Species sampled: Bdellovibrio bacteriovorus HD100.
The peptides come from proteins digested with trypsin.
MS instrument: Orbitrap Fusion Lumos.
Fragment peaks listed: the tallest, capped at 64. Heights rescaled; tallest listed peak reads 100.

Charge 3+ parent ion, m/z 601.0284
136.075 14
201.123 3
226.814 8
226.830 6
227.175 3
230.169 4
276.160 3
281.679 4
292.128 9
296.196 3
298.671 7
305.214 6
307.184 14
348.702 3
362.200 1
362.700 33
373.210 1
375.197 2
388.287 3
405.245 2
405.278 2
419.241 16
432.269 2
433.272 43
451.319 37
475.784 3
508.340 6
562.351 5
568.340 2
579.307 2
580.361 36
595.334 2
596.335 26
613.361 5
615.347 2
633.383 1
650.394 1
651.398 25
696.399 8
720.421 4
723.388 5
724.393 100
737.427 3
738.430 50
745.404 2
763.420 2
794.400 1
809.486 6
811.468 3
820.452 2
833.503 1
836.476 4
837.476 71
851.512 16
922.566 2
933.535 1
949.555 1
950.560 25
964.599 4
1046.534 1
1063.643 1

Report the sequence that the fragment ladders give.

In neutral form, the 3+ precursor at m/z 601.0284 has a mass of 1800.063 Da.

y series (read from the C-terminus; start 19.018, water plus a proton):
y1 451.319: +432.301 = K(+304.21)
y2 580.361: +129.042 = E
y3 651.398: +71.037 = A
y4 738.430: +87.032 = S
y5 851.512: +113.082 = L/I
y6 964.599: +113.087 = L/I
Step from the last y ion to MH+: 836.47 = a gap (residues unknown)

Starting from a proton (1.007), the b series reads from the N-terminus:
b1 433.272: +432.265 = Q with the terminal +304.21
b2 596.335: +163.063 = Y
b3 724.393: +128.058 = Q
b4 837.476: +113.083 = L/I
b5 950.560: +113.084 = L/I
b6 1063.643: +113.083 = L/I

For the matched peptide, (tmtpro)-QYQILISAEK(tmtpro), the calculated mass is 1800.064 Da. Telling L from I takes more than these masses.

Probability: 0.99
Fragment matches: 136.08 -> Y immonium, 201.12 -> int. IS, 227.18 -> int. IL, 281.68 -> y2-H2O 2+, 292.13 -> int. YQ, 305.21 -> cleaved tag, 405.28 -> a1, 433.27 -> b1, 451.32 -> y1, 562.35 -> y2-H2O, 568.34 -> a2, 579.31 -> b2-NH3, 580.36 -> y2, 596.34 -> b2, 633.38 -> y3-H2O, 651.40 -> y3, 696.40 -> a3, 720.42 -> y4-H2O, 724.39 -> b3, 738.43 -> y4, 809.49 -> a4, 820.45 -> b4-NH3, 833.50 -> y5-H2O, 837.48 -> b4, 851.51 -> y5, 922.57 -> a5, 933.54 -> b5-NH3, 950.56 -> b5, 964.60 -> y6, 1063.64 -> b6